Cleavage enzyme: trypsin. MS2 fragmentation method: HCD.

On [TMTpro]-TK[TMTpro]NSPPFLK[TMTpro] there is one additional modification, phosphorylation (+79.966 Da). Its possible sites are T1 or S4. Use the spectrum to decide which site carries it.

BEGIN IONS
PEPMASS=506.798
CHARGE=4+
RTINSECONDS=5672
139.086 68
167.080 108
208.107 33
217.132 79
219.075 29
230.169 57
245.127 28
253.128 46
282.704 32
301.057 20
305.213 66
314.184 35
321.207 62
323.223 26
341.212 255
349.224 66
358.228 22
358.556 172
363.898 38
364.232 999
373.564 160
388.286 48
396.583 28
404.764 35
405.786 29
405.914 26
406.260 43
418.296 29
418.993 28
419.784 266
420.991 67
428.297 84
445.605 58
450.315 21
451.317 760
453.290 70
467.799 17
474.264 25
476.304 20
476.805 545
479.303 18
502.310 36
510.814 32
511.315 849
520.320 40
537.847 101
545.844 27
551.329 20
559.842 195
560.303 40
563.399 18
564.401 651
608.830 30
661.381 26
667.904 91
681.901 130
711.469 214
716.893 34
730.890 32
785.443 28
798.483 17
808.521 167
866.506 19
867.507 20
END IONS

Result: site S4, [TMTpro]-TK[TMTpro]NS[Phospho]PPFLK[TMTpro]. b1 at 406.260, b2 2+ at 419.784 and b3 2+ at 476.805: consistent with S4, not with T1.

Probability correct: 95%
Fragment matches: internal PF-CO 217.13, internal PF 245.13, y2 2+ 282.70, cleaved tag 305.21, y4 2+ 404.76, b1 406.26, b2 2+ 419.78, y1 451.32, y5 2+ 453.29, b3-H2O 2+ 467.80, b3 2+ 476.81, b4-H3PO4 2+ 511.32, b5-H3PO4 2+ 559.84, b4 2+ 560.30, y2 564.40, b5 2+ 608.83, b7-H3PO4 2+ 681.90, y3 711.47, b7 2+ 730.89, y4 808.52